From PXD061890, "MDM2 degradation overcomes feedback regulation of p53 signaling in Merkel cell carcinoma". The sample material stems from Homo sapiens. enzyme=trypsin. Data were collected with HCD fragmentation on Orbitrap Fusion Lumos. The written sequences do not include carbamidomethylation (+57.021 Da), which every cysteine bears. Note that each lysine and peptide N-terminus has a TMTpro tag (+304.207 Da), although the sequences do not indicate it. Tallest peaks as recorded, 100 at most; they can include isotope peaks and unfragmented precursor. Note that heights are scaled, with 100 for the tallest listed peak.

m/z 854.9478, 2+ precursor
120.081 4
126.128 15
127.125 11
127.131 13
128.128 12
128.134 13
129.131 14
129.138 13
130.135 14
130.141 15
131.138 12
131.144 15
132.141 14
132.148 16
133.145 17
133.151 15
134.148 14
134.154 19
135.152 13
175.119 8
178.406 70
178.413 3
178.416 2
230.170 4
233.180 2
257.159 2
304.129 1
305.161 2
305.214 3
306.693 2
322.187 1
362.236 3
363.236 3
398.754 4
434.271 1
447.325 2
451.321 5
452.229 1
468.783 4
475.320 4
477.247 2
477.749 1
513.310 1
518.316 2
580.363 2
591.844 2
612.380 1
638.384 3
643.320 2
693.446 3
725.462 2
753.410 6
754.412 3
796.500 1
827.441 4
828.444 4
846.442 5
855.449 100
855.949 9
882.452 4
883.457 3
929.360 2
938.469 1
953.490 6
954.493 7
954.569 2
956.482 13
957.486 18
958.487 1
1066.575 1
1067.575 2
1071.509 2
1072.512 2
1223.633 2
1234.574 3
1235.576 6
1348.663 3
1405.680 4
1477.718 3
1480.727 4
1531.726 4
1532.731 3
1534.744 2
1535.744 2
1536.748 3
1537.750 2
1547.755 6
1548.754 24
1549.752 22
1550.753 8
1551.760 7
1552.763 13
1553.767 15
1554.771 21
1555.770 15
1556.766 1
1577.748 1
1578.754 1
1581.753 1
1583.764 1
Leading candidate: GIYDEAISSFFR, confident, 99%
PTMs: only the fixed ones | Mass error: +1.0 ppm | Bond coverage: 9 of 11 | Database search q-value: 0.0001 | Source protein: Tubulin epsilon chain (TUBE1, Q9UJT0) | Residues: 35-46 | Species: Homo sapiens
Assignments:
imm. F	120.081
reporter ion	126.128
reporter ion	127.125
reporter ion	127.131
reporter ion	128.128
reporter ion	128.134
reporter ion	129.131
reporter ion	129.138
reporter ion	130.135
reporter ion	130.141
reporter ion	131.138
reporter ion	131.144
reporter ion	132.141
reporter ion	132.148
reporter ion	133.145
reporter ion	133.151
reporter ion	134.148
reporter ion	134.154
reporter ion	135.152
y1	175.119
y2-NH3	305.161
cleaved tag	305.214
y2	322.187
b1	362.236
a2	447.325
y3-NH3	452.229
b2	475.320
b3	638.384
y5	643.320
b4	753.410
b4 13C	754.412
y7	827.441
b5	882.452
b5 13C	883.457
y8-H2O	938.469
b6	953.490
b6 13C	954.493
y8	956.482
b7	1066.575
y9	1071.509
y9 13C	1072.512
y10	1234.574
Likely interfering peptide: AHVLAASVEQATQNFLEK/3 at m/z 855.48, with y1 451.321, b2 513.310, y2 580.363, b3 612.380, y3 693.446, b4 725.462, b5 796.500, b7 954.569